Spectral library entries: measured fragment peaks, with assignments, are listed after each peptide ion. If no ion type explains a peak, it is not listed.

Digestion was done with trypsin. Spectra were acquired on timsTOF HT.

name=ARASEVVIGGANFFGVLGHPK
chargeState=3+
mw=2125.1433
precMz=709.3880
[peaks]
288.121 116 "ASE internal"; 438.247 82 "y(4)"; 551.328 148 "y(5)"; 593.823 46 "y(11)^2"; 707.417 261 "y(7)";
854.486 292 "y(8)"; 862.473 58 "y(17)-NH3^2"; 1001.565 46 "y(9)"; 1115.608 45 "y(10)"; 1243.657 202 "y(12)";
1300.673 565 "y(13)"; 1413.766 754 "y(14)"; 1512.833 1000 "y(15)"; 1611.906 230 "y(16)"; 1722.959 75 "y(17)-H2O"
//
Est. probability: 99%